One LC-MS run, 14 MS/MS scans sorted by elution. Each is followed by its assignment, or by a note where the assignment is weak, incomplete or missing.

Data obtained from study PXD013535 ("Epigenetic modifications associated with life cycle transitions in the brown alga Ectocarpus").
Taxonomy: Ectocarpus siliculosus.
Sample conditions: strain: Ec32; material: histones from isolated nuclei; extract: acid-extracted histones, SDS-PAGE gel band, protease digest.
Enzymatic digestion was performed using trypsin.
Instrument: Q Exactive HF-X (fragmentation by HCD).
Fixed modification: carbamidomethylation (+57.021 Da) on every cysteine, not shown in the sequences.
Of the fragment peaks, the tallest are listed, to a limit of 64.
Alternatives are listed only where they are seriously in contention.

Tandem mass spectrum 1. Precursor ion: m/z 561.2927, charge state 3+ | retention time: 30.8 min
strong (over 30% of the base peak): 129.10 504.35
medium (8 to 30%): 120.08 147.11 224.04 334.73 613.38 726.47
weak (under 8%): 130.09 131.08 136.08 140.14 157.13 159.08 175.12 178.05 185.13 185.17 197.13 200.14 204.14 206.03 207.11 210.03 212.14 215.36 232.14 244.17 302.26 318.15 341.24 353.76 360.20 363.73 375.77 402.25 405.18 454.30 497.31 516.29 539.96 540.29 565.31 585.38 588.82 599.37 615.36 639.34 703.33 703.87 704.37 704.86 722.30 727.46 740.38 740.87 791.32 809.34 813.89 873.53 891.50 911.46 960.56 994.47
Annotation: 120.08 [immonium F], 129.10 [y1-H2O], 130.09 [y1-NH3], 147.11 [y1], 204.14 [y2], 212.14 [b2-CH4SO], 363.73 [y7(2+)], 405.18 [b3], 539.96 [precursor-CH4SO(3+)], 540.29 [precursor-CH4SO(3+) 13C], 588.82 [y11(2+)], 613.38 [y6], 639.34 [y12(2+)], 703.87 [y13(2+)], 722.30 [b6], 726.47 [y7], 791.32 [b7-H2O], 809.34 [b7], 873.53 [y8], 960.56 [y9]
Call: M(ox)KETSESFLGRPVGK (prob. 99%)

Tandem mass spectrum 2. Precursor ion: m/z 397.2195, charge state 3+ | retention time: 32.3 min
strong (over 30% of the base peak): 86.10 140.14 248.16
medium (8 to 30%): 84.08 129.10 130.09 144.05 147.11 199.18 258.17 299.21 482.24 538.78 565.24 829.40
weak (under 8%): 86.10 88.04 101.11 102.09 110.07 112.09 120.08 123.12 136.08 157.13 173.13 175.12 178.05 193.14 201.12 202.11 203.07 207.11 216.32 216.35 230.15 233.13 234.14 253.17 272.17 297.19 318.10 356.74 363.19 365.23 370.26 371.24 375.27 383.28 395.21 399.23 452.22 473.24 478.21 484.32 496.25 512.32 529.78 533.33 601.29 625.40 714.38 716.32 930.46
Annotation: 84.08 [immonium K-NH3], 86.10 [immonium L/I], 88.04 [immonium D], 101.11 [immonium K], 112.09 [immonium R-NH3], 129.10 [y1-H2O], 130.09 [y1-NH3], 147.11 [y1], 199.18 [a2], 230.15 [y2-H2O], 248.16 [y2], 318.10 [SDD internal], 363.19 [y3], 383.28 [b3], 399.23 [LRE internal], 473.24 [y8-H2O(2+)], 478.21 [y4], 482.24 [y8(2+)], 484.32 [a4], 512.32 [b4], 529.78 [y9-H2O(2+)], 538.78 [y9(2+)], 565.24 [y5], 625.40 [b5]
Call: LLRELSDDTK (prob. 99%)

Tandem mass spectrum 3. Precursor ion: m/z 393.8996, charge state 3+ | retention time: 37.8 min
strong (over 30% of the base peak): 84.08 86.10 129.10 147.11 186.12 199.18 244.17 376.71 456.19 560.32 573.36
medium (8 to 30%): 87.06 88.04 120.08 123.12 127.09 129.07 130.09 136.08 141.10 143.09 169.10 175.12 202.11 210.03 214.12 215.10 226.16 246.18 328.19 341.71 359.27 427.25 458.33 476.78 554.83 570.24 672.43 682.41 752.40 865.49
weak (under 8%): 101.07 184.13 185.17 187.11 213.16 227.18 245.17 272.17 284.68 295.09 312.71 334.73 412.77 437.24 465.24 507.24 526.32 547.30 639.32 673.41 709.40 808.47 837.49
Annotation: 84.08 [immonium K-NH3], 86.10 [immonium L/I], 87.06 [immonium N], 88.04 [immonium D], 101.07 [a2], 129.07 [b2], 129.10 [y1-H2O], 130.09 [y1-NH3], 147.11 [y1], 226.16 [y2-H2O], 244.17 [y2], 341.71 [y6(2+)], 476.78 [y8(2+)], 526.32 [y9(2+)], 554.83 [y10(2+)], 682.41 [y6]
Call: AGVNRPDLLPK (prob. 99%)

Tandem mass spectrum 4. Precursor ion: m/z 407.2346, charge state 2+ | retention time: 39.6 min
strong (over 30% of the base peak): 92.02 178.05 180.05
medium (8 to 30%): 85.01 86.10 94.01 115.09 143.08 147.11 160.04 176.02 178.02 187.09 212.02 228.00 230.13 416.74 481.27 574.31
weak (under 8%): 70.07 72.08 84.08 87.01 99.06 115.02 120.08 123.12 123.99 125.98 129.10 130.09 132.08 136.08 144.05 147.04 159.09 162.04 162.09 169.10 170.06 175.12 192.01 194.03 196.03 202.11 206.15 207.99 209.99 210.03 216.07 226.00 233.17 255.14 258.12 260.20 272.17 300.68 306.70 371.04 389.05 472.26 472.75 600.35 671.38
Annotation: 70.07 [immonium P], 72.08 [immonium V], 84.08 [immonium K-NH3], 115.09 [a2], 129.10 [y1-H2O], 130.09 [y1-NH3], 143.08 [b2], 147.11 [y1], 159.09 [immonium W], 300.68 [y5(2+)], 600.35 [y5]
Call: AAAPWAVK (prob. 90%)

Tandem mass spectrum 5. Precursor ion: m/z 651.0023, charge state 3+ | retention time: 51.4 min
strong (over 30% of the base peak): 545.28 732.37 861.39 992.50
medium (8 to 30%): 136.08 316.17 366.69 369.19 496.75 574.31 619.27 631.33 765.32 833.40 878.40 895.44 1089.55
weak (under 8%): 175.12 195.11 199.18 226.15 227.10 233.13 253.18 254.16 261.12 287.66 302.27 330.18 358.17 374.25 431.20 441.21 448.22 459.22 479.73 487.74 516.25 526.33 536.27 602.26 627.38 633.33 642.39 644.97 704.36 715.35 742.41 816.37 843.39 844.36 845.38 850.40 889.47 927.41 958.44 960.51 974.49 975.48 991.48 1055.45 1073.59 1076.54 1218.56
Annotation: 136.08 [immonium Y], 226.15 [y2-H2O], 526.33 [y5], 602.26 [b6], 627.38 [y6], 742.41 [y7], 765.32 [b7], 850.40 [a8], 878.40 [b8], 889.47 [y8], 960.51 [y9], 991.48 [b9], 1073.59 [y10]
Call: RSEDGGYLLAFDTPKGPK (prob. 90%)

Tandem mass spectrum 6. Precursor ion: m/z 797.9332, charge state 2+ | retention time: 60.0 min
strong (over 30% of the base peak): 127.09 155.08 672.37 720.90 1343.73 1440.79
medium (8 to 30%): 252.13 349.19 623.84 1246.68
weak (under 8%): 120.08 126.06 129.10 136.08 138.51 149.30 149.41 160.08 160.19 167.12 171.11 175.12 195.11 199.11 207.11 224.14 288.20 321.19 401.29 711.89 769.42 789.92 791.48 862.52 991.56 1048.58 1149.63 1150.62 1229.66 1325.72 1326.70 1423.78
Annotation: 127.09 [a2], 136.08 [immonium Y], 155.08 [b2], 167.12 [PP-CO internal], 171.11 [PT-CO internal], 175.12 [y1], 195.11 [PP internal], 199.11 [PT internal], 224.14 [a3], 252.13 [b3], 288.20 [y2], 321.19 [a4], 349.19 [b4], 401.29 [y3], 623.84 [y11(2+)], 672.37 [y12(2+)], 711.89 [y13-H2O(2+)], 720.90 [y13(2+)], 769.42 [y14(2+)], 791.48 [y6], 862.52 [y7], 991.56 [y8], 1048.58 [y9], 1149.63 [y10], 1229.66 [y11-NH3], 1246.68 [y11], 1325.72 [y12-H2O], 1326.70 [y12-NH3], 1343.73 [y12], 1440.79 [y13]
Call: GPPPPTGEAQYVILR (prob. 99%)

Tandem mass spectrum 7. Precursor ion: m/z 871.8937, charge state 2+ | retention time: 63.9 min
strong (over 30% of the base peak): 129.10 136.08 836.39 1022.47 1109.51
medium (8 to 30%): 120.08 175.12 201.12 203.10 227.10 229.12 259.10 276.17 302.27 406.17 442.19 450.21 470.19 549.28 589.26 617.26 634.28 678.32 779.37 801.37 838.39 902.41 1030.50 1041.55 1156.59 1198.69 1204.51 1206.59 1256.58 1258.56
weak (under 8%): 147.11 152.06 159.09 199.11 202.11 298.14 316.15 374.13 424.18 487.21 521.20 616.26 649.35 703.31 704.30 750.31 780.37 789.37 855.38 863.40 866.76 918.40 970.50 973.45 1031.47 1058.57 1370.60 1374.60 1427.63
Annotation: 120.08 [immonium F], 159.09 [immonium W], 201.12 [a2], 229.12 [b2], 259.10 [SGN internal], 298.14 [b3-H2O], 316.15 [b3], 374.13 [DSGN internal], 406.17 [SGNF internal], 450.21 [y3], 470.19 [b5-NH3], 487.21 [b5], 549.28 [y4], 617.26 [b6-NH3], 634.28 [b6], 678.32 [y5], 703.31 [b7-H2O], 779.37 [y6], 836.39 [y7], 1022.47 [y8], 1109.51 [y9], 1256.58 [y10], 1427.63 [y12]
Call: LDSGNFSWGTEVCTR(me) (prob. 99%)

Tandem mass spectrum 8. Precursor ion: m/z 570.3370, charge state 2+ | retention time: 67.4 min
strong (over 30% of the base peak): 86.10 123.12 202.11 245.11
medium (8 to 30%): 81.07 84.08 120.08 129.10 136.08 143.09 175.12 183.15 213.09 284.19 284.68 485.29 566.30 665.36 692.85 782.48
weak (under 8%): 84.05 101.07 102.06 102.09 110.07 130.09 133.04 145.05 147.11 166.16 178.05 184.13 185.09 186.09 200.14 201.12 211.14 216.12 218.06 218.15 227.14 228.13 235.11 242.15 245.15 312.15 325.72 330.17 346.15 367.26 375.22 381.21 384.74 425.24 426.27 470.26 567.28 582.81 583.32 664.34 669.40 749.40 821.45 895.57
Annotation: 84.05 [immonium E-H2O], 84.08 [immonium K-NH3], 86.10 [immonium L/I], 102.06 [immonium E], 200.14 [b2], 245.11 [y2], 470.26 [INLE internal], 669.40 [b6], 782.48 [b7], 895.57 [b8]
Call: AKINLEILPE (prob. 90%)

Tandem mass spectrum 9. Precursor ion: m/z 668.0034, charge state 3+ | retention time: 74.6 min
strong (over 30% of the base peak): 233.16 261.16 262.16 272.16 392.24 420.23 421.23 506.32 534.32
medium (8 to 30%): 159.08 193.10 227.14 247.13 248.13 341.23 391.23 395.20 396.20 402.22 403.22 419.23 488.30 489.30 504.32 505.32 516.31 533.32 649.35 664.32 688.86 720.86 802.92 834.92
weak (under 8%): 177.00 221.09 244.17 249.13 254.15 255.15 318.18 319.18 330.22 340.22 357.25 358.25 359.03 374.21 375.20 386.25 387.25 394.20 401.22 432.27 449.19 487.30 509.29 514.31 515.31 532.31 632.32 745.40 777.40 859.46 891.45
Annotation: 193.10 [a2], 221.09 [b2], 514.31 [y4-NH3], 632.32 [y10-CH4SO(2+)], 664.32 [y10(2+)], 688.86 [y11-CH4SO(2+)], 720.86 [y11(2+)], 745.40 [y12-CH4SO(2+)], 777.40 [y12(2+)], 802.92 [y13-CH4SO(2+)], 834.92 [y13(2+)], 859.46 [y14-CH4SO(2+)], 891.45 [y14(2+)]
Call: GYLDIIYLDEEM(ox)RVTR (prob. 90%)

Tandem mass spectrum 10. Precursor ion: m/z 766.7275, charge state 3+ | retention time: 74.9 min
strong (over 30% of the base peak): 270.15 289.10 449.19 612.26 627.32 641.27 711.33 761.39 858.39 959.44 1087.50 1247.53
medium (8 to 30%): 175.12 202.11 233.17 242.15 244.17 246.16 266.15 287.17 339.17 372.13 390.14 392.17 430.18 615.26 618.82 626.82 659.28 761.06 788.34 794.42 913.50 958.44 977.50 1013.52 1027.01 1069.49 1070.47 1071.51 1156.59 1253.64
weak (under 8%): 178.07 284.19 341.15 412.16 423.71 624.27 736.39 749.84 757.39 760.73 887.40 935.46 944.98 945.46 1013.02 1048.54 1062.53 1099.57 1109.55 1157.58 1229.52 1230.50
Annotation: 175.12 [y1], 246.16 [y2], 266.15 [y4(2+)], 423.71 [y6(2+)], 760.73 [precursor-H2O(3+)], 761.06 [precursor-NH3(3+)], 761.39 [precursor-NH3(3+) 13C], 794.42 [y12(2+)], 944.98 [y15(2+)], 958.44 [y7-NH3], 1027.01 [b17(2+)], 1062.53 [b18(2+)], 1071.51 [y8-NH3]
Call: GPVREGDILCLLEWEREAR (prob. 90%)

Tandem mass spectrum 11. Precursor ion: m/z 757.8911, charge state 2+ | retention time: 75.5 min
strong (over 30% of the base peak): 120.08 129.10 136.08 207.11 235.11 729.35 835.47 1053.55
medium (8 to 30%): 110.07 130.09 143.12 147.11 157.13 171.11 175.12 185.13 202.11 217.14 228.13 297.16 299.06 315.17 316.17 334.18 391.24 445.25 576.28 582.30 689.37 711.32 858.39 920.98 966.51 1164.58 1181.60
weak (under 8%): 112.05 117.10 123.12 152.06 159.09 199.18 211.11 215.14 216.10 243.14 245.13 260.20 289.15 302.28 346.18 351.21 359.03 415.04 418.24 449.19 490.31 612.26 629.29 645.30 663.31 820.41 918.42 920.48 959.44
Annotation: 120.08 [immonium F], 129.10 [y1-H2O], 130.09 [y1-NH3], 136.08 [immonium Y], 143.12 [AV-CO internal], 147.11 [y1], 171.11 [AV internal], 207.11 [a2], 216.10 [QS internal], 217.14 [MI-CO internal], 228.13 [VQ internal], 235.11 [b2], 245.13 [MI internal], 260.20 [y2], 297.16 [VQS-H2O internal], 315.17 [VQS internal], 316.17 [b3-H2O], 334.18 [b3], 346.18 [PTF internal], 391.24 [y3], 418.24 [y7(2+)], 445.25 [PTFV internal], 490.31 [y4], 576.28 [PTFVM internal], 582.30 [y10-H2O(2+)], 689.37 [PTFVMI internal], 835.47 [y7], 966.51 [y8], 1053.55 [y9], 1164.58 [y10-NH3], 1181.60 [y10]
Call: YAVQSMPTFVMIK (prob. 99%)

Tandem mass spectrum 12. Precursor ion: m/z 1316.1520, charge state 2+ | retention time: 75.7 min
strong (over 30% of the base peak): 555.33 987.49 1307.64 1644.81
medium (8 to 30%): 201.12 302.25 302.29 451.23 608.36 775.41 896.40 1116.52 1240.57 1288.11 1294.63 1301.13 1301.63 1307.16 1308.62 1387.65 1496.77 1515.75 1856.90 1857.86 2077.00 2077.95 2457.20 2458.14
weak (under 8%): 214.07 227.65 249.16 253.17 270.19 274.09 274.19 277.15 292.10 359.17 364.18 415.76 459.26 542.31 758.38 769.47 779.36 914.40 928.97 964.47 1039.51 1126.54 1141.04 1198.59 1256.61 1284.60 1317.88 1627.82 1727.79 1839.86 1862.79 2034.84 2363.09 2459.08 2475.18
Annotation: 253.17 [b2-NH3], 270.19 [b2], 274.19 [y2], 542.31 [y4-NH3], 555.33 [b5], 758.38 [y13(2+)], 769.47 [y6], 775.41 [b7], 928.97 [y16(2+)], 987.49 [b9], 1116.52 [b10], 1284.60 [b12-NH3], 1301.63 [b12], 1307.16 [precursor-H2O(2+)], 1307.64 [precursor-NH3(2+)], 1515.75 [y13], 1627.82 [y14-NH3], 1644.81 [y14], 1839.86 [y16-NH3], 1856.90 [y16], 2077.00 [y18], 2457.20 [b22]
Call: IRVGEGYPDEQGNSWSSPLWVVR (prob. 90%)

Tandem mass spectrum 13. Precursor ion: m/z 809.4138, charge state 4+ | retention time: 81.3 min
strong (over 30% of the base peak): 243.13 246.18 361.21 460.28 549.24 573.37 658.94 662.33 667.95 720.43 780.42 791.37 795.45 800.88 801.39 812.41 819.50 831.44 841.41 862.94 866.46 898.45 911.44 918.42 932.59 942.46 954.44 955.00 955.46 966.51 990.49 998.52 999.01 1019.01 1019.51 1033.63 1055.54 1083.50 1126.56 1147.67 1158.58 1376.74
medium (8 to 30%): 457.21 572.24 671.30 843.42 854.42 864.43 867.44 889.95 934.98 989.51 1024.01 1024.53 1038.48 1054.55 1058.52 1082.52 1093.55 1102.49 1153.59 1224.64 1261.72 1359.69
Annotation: 457.21 [y3], 572.24 [y4], 671.30 [y5], 780.42 [y14-CH4SO(2+)], 812.41 [y14(2+)], 841.41 [y7], 854.42 [y15-NH3(2+)], 862.94 [y15(2+)], 866.46 [y16-CH4SO(2+)], 889.95 [y16-NH3(2+)], 898.45 [y16(2+)], 942.46 [y8], 955.00 [y17(2+)], 966.51 [y18-CH4SO(2+)], 989.51 [y18-H2O(2+)], 998.52 [y18(2+)], 1024.53 [b20-H2O(2+)], 1038.48 [b10-NH3], 1055.54 [y9]
Call: TNPNLGLDTEALSLATPSRNNITGLVDYM(ox)K (prob. 90%)

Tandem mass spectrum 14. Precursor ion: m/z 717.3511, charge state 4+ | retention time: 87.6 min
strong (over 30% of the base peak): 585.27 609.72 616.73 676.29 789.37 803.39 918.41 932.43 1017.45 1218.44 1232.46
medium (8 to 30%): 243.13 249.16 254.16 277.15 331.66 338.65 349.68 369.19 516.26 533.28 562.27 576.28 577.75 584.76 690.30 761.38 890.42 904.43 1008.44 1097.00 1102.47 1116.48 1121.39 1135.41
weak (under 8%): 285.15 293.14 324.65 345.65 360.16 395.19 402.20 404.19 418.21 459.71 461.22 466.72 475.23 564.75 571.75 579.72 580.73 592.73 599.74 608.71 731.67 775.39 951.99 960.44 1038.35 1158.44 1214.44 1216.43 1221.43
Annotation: 249.16 [a2], 254.16 [y4(2+)], 277.15 [b2], 731.67 [y18(3+)], 1097.00 [y18(2+)]
Call: IYIGNLPMDVTEKDMDDVFYKFGR (prob. 60%)